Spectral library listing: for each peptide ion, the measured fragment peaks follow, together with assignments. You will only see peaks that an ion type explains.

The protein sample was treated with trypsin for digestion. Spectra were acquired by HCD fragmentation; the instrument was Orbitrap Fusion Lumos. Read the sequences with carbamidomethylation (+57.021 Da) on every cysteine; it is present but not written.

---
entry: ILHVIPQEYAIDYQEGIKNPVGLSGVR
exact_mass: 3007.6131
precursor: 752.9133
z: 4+
moz: [110.0718,136.0761,171.1132,175.1195,207.1130,226.1191,229.1184,235.1073,258.1078,292.1300,300.1569,331.2102,350.2196,355.1611,364.2350,401.2571,418.2415,463.3030,465.7752,547.3071,548.3938,576.3886,582.8282,588.3481,718.4092,718.8997,727.4193,784.4730,808.9448,857.9496,866.4575,898.5135,923.0002,930.5480,958.5196,1026.6160,1040.0508,1093.6079,1104.5757,1164.6442,1196.7184,1325.7587]
int: [17,100,29,31,8,14,6,7,7,7,8,7,10,18,23,8,13,49,21,12,9,80,10,77,7,10,11,60,34,10,72,33,58,55,55,27,22,10,12,22,15,11]
ann: ["Imm-H","Imm-Y","int. GI","y1","int. YA-CO","int. PQ","int. ID","int. YA","int. QE","int. YQ","int. AID","y3","int. LHV","int. PQE","b3","b7^2","y4","b4","b8^2","b9^2","a5","b5","b10^2","y6","y14-H2O^2","y14-NH3^2","y14^2","y8","y15^2","y16-NH3^2","y16^2","y9","y17^2","b8","y18^2","y10","y19^2","b9","y20^2","b10","y12","y13"]
Estimated probability: 0.99

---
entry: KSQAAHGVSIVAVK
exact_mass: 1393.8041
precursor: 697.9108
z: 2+
moz: [110.0717,129.1029,130.0864,147.1130,195.0894,246.1820,271.1411,287.1363,317.2181,365.1937,390.2137,398.2053,415.2322,416.2877,424.7238,433.7297,481.2641,486.2669,490.2697,530.8023,539.8038,566.3218,566.8043,575.3221,581.3380,590.3443,595.3348,616.4069,623.3295,624.8581,633.8665,680.3513,688.9083,689.4102,772.5026,779.4183,848.4362,866.4513,909.5543,962.5069,979.5283,1051.6167,1078.6060,1131.6278,1149.6368,1248.6942]
int: [100,31,17,51,5,24,5,9,28,4,9,7,9,10,22,31,26,9,26,8,35,6,4,35,6,8,6,9,16,7,12,13,6,6,24,14,6,10,22,6,18,15,20,6,29,8]
ann: ["Imm-H","y1-H2O","y1-NH3","y1","int. HG","y2","int. QAA","int. SQA","y3","int. AHGV","b8^2","b4-NH3","b4","y4","b9-H2O^2","b9^2","b10-H2O^2","b5","b10^2","b11-H2O^2","b11^2","b12-H2O^2","b12-NH3^2","b12^2","y12-H2O^2","y12^2","a6","y6","b6","b13^2","y13^2","b7","precursor-H2O^2","precursor-H2O^2 13C","y8","b8","b9-H2O","b9","y9","b10-NH3","b10","y11","b11","b12-H2O","b12","b13"]
Estimated probability: 0.99

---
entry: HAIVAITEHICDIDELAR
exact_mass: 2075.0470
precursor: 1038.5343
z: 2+
moz: [110.0717,175.1193,181.1087,209.1039,251.1506,284.1974,304.1770,322.1880,359.2404,393.2624,421.2565,464.3004,488.2838,492.2945,577.3879,603.3129,605.3769,688.4196,706.4325,716.3929,736.3447,817.4616,831.4237,835.4743,877.9478,934.4872,970.0113,972.5315,974.4375,991.4514,1029.5232,1085.6113,1104.5386,1241.5975,1360.6558,1370.6371,1471.6882,1584.7711,1588.8002,1655.8060,1754.8820,1867.9830]
int: [36,22,23,100,13,10,43,65,12,8,43,8,41,62,7,8,24,7,8,31,6,7,7,10,7,22,8,10,6,25,20,8,27,53,12,25,74,39,10,51,36,13]
ann: ["Imm-H","y1","a2","b2","int. HI","int. AIV","b3-H2O","b3","y3","a4","b4","a5","y4","b5","a6","y5","b6","b7-H2O","b7","y6","y12^2","b8-H2O","y7","b8","y15^2","y16^2","y17^2","b9","y8-NH3","y8","precursor-H2O^2","b10","y9","y10","b12","y11","y12","y13","b14","y14","y15","y16"]
Estimated probability: 0.99